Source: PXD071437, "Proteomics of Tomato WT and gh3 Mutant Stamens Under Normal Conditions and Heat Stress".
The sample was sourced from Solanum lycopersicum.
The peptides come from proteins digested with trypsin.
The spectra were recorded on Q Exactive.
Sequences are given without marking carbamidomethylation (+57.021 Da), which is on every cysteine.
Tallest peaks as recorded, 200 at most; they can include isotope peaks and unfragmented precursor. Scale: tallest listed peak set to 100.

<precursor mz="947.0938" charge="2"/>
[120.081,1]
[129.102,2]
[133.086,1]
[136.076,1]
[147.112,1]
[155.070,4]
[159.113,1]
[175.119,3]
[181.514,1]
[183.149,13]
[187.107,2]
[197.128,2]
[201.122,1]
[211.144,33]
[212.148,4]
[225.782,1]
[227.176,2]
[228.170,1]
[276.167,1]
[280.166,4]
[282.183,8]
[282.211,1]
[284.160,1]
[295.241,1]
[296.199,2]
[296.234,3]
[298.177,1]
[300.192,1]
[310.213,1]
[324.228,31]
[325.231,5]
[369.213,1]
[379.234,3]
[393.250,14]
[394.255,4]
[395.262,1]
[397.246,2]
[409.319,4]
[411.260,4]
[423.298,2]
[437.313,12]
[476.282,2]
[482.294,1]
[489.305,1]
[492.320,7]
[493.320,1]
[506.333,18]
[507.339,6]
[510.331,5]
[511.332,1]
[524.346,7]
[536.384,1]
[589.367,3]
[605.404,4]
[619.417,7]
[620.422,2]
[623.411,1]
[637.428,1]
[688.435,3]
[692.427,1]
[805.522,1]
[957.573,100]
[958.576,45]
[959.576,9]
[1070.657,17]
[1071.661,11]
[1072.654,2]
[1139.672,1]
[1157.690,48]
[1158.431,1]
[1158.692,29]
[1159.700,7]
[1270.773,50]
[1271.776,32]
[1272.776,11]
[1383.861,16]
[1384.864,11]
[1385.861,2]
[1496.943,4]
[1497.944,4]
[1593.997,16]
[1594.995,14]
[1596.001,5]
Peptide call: VSIPLILSLPTAVLSLTR
ID confidence: 0.99
Modified residues: none
Chemical formula: C88H157N21O24
Calculated monoisotopic mass: 1892.1710 Da
Share of listed intensity explained: 87%
Species: Solanum lycopersicum
Precursor neutral mass: 1892.173 Da
Residues whose order the peaks leave open: V1-S2, P10-A12, S15-L16
Annotated peaks: y1 = 175.119 | y2 = 276.167 | y4 = 476.282 | y5 = 589.367 | y6 = 688.435 | y9 = 957.573 | y10 = 1070.657 | y11 = 1157.690 | y12 = 1270.773 | y13 = 1383.861 | y13²⁺ = 692.427 | y14 = 1496.943 | y15 = 1593.997 | b2 = 187.107 | b3 = 300.192 | b4 = 397.246 | b5 = 510.331 | b6 = 623.411 | y11-H2O = 1139.672 | b3-H2O = 282.183 | b4-H2O = 379.234 | b5-H2O = 492.320 | b6-H2O = 605.404 | b8-H2O = 805.522 | a2 = 159.113 | int. IP-CO = 183.149 | int. SI = 201.122 | int. IP = 211.144 | int. LI = 227.176 | int. SIP-H2O = 280.166 | int. SIP = 298.177 | int. IPL = 324.228 | int. PTAV = 369.213 | int. SIPL = 411.260 | int. IPLI = 437.313 | int. PTAVL = 482.294 | int. PLILS = 524.346 | int. PLILSL = 637.428 | int. IP+i = 212.148 | int. IPL+i = 325.231 | b5-H2O+i = 493.320 | b5+i = 511.332 | y9+i = 958.576 | y9+2i = 959.576 | y10+i = 1071.661 | y11+i = 1158.692 | y11+2i = 1159.700 | y12+i = 1271.776 | y12+2i = 1272.776 | y13+i = 1384.864 | y13+2i = 1385.861 | y14+i = 1497.944 | y15+i = 1594.995 | y15+2i = 1596.001